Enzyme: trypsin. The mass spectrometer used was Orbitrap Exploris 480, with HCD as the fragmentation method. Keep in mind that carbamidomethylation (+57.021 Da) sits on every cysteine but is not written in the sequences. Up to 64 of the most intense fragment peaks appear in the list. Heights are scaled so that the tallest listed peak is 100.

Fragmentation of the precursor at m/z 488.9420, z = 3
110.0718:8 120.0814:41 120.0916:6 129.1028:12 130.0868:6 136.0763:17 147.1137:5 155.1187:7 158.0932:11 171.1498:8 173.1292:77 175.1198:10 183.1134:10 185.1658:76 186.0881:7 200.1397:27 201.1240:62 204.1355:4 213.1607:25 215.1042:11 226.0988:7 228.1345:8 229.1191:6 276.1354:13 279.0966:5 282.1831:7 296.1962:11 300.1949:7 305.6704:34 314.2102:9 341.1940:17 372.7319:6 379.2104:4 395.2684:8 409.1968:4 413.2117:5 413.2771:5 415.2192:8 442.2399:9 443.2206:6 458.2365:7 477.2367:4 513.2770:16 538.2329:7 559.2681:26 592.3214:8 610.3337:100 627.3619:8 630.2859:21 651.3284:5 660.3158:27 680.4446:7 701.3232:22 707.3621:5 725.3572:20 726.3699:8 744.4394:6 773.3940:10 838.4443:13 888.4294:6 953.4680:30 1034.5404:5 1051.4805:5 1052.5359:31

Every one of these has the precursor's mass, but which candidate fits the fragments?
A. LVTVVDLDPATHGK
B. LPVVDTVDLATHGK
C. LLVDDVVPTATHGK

Answer: A, LVTVVDLDPATHGK. Totals of matched b and y ions: 16 for A, 5 for B and 5 for C.

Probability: 0.99
Explained peaks: y6 at 610.3337; internal VT-CO at 173.1292; a2 at 185.1658; internal VT at 201.1240; y6++ at 305.6704; y10 at 1052.5359; y9 at 953.4680; b2 at 213.1607; y7 at 725.3572; y3 at 341.1940; y5 at 513.2770; y8 at 838.4443; y1-H2O at 129.1028; internal VD at 215.1042; b3-H2O at 296.1962; internal VT-H2O at 183.1134; b3 at 314.2102; y4 at 442.2399; y6-H2O at 592.3214; b6 at 627.3619; internal TVVD at 415.2192; b4-H2O at 395.2684; imm H at 110.0718; internal VTV at 300.1949; internal VTV-H2O at 282.1831; y1-NH3 at 130.0868; internal DL at 229.1191; b4 at 413.2771; y10-H2O at 1034.5404; y1 at 147.1137; y9++ at 477.2367; y2 at 204.1355